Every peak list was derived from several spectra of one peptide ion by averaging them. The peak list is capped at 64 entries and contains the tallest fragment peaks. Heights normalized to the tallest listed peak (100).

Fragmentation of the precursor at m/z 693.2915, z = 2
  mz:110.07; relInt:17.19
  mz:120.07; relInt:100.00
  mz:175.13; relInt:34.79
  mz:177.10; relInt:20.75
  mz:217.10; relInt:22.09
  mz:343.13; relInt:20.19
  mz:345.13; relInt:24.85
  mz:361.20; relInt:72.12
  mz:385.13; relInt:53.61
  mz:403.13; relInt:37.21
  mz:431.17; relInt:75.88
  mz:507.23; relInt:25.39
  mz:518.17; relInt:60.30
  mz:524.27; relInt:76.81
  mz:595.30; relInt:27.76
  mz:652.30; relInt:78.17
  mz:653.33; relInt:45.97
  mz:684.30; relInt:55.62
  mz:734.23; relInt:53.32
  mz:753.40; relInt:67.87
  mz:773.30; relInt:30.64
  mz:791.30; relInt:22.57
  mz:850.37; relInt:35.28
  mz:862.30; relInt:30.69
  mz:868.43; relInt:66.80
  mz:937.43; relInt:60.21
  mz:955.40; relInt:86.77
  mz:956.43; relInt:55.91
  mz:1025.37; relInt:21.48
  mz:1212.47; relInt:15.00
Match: Q(pyro)DGFSDTGAYWR (almost certain, 99%)
Modified residues: cyclisation to pyroglutamate on Q1
Matched intensity: 79%
Protein: Angiotensin-converting enzyme (Ace, P47820)
Protein's organism: Rattus norvegicus
Order not shown by the fragments: Q1-F4
Ion assignments: 120.07 -> imm(F); 175.13 -> y1; 343.13 -> y2-18; 361.20 -> y2; 403.13 -> a4; 431.17 -> b4; 507.23 -> y3-17; 518.17 -> b5; 524.27 -> y3; 595.30 -> y4; 652.30 -> y5; 684.30 -> precursor-18^2; 734.23 -> b7; 753.40 -> y6; 773.30 -> b8-18; 791.30 -> b8; 862.30 -> b9; 868.43 -> y7; 955.40 -> y8; 956.43 -> y8 iso1; 1025.37 -> b10

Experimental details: The biological source of the sample is Rattus norvegicus. Dissociation method: CID. The fragment scans are low resolution (about ±0.5 m/z).